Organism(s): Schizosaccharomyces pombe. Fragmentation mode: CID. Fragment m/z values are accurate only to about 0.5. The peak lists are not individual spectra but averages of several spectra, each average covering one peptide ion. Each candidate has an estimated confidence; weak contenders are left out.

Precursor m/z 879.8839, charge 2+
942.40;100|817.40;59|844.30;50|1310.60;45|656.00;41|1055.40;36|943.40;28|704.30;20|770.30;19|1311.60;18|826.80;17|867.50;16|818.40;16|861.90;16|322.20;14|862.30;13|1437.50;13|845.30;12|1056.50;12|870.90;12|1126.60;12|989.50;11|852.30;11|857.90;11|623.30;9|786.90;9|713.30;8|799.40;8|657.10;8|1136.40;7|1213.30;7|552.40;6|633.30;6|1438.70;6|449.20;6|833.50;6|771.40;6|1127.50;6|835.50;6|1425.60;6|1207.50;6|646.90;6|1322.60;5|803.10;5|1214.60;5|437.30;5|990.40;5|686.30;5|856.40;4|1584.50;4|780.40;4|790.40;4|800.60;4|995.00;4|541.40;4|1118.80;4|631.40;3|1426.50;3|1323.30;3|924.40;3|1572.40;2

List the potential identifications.
GEFDPSAIGDFADDFR
Confidence: 0.99
Alternatives: none

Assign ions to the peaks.
322.20	y2
437.30	y3
449.20	b4
552.40	y4
623.30	y5
633.30	b6
646.90	y12-H2O++
656.00	y12++
686.30	b7-H2O
704.30	b7
713.30	y13++
770.30	y6
771.40	y6 iso1
786.90	y14++
799.40	b8-H2O
800.60	b8-H2O iso1
817.40	b8
818.40	b8 iso1
856.40	b9-H2O
870.90	precursor-H2O++
924.40	y8-H2O
942.40	y8
943.40	y8 iso1
989.50	b10
990.40	b10 iso1
1055.40	y9
1056.50	y9 iso1
1126.60	y10
1127.50	y10 iso1
1136.40	b11
1207.50	b12
1310.60	y12
1311.60	y12 iso1
1322.60	b13
1425.60	y13
1426.50	y13 iso1
1437.50	b14
1438.70	b14 iso1

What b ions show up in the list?
b4, b6, b7, b8, b10, b11, b12, b13 and b14.